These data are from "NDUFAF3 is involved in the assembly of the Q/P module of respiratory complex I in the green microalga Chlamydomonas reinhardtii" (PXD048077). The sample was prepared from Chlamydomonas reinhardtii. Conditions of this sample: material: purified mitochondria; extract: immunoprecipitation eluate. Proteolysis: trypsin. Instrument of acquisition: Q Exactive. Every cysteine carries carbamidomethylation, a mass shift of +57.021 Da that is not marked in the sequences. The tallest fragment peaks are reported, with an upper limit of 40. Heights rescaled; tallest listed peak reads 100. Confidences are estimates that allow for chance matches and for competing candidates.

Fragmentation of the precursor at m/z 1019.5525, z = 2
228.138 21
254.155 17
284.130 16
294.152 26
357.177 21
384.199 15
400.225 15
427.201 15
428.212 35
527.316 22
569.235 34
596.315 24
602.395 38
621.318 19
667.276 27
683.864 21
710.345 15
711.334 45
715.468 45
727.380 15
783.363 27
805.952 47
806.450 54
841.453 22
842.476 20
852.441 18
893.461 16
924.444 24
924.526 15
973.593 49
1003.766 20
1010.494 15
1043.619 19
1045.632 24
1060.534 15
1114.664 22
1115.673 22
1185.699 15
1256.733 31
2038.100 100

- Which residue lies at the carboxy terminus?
  K (lysine).

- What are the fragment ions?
  precursor (2038.10); y17^2 M+1 (806.45); y17^2 (805.95); b8 (711.33); y7 (715.47); y6 (602.40); b5 (428.21); y13 (1256.73); b7 (596.32); b11 (924.44); y18^2 (841.45); y11 (1114.66); y11 M+1 (1115.67); b3 (228.14); b4 (357.18); y10 (1043.62); y12 (1185.70)

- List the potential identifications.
  AGVEAPADAAAAAWALATLAVK 99%